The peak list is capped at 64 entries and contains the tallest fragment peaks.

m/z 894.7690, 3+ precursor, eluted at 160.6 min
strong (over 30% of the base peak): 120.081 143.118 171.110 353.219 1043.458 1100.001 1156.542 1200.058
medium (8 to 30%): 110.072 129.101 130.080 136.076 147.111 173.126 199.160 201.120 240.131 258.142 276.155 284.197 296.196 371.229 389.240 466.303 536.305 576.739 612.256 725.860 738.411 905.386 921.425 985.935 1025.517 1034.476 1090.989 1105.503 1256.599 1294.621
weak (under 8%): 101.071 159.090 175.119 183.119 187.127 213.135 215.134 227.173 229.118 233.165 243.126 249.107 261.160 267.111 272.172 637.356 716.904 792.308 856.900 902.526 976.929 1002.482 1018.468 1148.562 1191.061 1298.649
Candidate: GIISILDEEC(mmts)LRPGDATDTTFLEK (99%)
Modified residues: methylthio (MMTS) blocking on C10 | Calculated mass: 2681.2928 Da | Explained intensity: 69% | Cleavages seen: 17 of 23 | From protein: Unconventional myosin-Ic (MYO1C, Q5ZLA6) | Protein positions: 454-477 | Protein's organism: Gallus gallus | Measured neutral mass: 2681.285 Da
Peak labels:
- 120.081: immonium F
- 129.101: y1-H2O
- 143.118: a2
- 147.111: y1
- 171.110: b2
- 229.118: int. LD
- 233.165: int. FL-CO
- 258.142: y2-H2O
- 261.160: int. FL
- 276.155: y2
- 284.197: b3
- 353.219: b4-H2O
- 371.229: b4
- 389.240: y3
- 466.303: b5-H2O
- 536.305: y4
- 637.356: y5
- 725.860: y13++
- 738.411: y6
- 856.900: y15++
- 921.425: y16++
- 976.929: y17-H2O++
- 985.935: y17++
- 1025.517: y9
- 1043.458: y18++
- 1090.989: y19-H2O++
- 1100.001: y19++
- 1156.542: y20++
- 1191.061: y21-H2O++
- 1200.058: y21++
- 1256.599: y22++
- 1294.621: y12

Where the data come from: The sample derives from Gallus gallus. Sample conditions: strain: specific-pathogen-free White Leghorn; material: spleen; time: 4 days post-infection. Proteolysis: trypsin. Data acquired on Q Exactive.